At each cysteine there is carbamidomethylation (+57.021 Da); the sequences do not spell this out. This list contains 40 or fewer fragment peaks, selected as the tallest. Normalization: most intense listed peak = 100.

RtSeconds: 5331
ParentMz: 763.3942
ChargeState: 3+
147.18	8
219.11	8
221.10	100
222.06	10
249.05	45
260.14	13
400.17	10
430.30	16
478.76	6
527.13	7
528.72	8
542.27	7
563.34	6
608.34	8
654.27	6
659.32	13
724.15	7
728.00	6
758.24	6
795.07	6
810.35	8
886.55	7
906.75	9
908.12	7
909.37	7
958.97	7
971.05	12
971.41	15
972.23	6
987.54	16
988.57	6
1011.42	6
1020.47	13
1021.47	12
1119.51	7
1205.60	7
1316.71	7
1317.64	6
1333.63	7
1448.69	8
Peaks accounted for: a(2) at 221.10, b(2) at 249.05, y(4) at 430.30, y(9) at 987.54, y(17)²⁺ at 971.41, y(18)²⁺ at 1020.47, y(6) at 659.32, y(2) at 260.14, y(16)²⁺ at 906.75, y(1) at 147.18, y(13) at 1448.69, y(11) at 1205.60, y(8) at 886.55, b(9)²⁺ at 542.27, y(12)-NH3 at 1316.71, y(12) at 1333.63, y(18)-H2O²⁺ at 1011.42, y(12)-NH3 iso1 at 1317.64, y(9) iso1 at 988.57
Possible sequences:
* TFVKNIHDQSMTNINDGLLK | near certain
Calculated monoisotopic mass: 2287.1631 Da | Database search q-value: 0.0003 | Measured neutral mass: 2287.161 Da | Residues the ladder does not order: T1-F2, N5-H7, S10-M11, N13-I14, N15-D16, G17-L18

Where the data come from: The sample is from Mus musculus. Protein digestion was performed with trypsin. Fragment masses are of low resolution, good to about 0.5 m/z.